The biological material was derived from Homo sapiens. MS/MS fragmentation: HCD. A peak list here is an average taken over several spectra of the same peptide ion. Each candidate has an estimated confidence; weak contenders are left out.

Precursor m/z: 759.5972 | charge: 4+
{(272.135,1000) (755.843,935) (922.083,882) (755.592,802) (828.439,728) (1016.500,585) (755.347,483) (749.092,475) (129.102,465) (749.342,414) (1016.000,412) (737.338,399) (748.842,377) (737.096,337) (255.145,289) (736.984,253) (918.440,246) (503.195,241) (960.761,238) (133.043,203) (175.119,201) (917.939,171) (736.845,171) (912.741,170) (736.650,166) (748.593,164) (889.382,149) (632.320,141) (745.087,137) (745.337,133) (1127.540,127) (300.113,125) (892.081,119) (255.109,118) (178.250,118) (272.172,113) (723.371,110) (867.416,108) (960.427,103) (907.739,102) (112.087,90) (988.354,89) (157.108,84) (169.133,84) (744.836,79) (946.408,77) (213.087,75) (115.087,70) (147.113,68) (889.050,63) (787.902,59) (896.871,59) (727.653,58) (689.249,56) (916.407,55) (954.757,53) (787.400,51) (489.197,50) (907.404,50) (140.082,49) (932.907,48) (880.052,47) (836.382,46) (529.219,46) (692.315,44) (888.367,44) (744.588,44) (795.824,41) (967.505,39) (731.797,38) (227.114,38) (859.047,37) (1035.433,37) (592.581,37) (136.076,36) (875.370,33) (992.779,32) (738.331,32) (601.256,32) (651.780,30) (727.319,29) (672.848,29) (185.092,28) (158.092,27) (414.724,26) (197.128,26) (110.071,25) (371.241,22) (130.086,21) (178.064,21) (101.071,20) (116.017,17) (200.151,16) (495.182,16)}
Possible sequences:
* RDPC(+57.02)C(+57.02)C(+57.02)RPVTC(+57.02)QTTVC(+57.02)RPVTC(+57.02)VPR, probability 99%
Modified residues: carbamidomethylation on C4, carbamidomethylation on C5, carbamidomethylation on C6, carbamidomethylation on C11, carbamidomethylation on C16 and carbamidomethylation on C21 | Formula: C119H203N43O38S6 | Bond coverage: 17 of 23
Peaks accounted for:
175.119 → y1
272.172 → y2
371.241 → y3
632.320 → y5
828.439 → y7
414.724 → y7++
672.848 → y11++
723.371 → y12++
787.400 → y13++
867.416 → y14++
917.939 → y15++
1016.000 → y17++
960.427 → y23+++
272.135 → b2
529.219 → b4
689.249 → b5
503.195 → b7++
601.256 → b9++
651.780 → b10++
731.797 → b11++
795.824 → b12++
896.871 → b14++
946.408 → b15++
736.650 → b17+++
889.050 → b21+++
157.108 → y1-H2O
158.092 → y1-NH3
255.145 → y2-NH3
1127.540 → y9-NH3
255.109 → b2-NH3
988.354 → b7-NH3
755.347 → parent-NH3++++
169.133 → PV-CO internal
185.092 → DP-CO internal
197.128 → PV internal
213.087 → DP internal
101.071 → imm(Q)
112.087 → imm(R-NH3)
133.043 → imm(C(cam))
736.984 → b17+++ M+1
755.592 → parent-NH3++++ M+1
755.843 → parent-NH3++++ M+2
787.902 → y13++ M+1
889.382 → b21+++ M+1
918.440 → y15++ M+1
960.761 → y23+++ M+1
1016.500 → y17++ M+1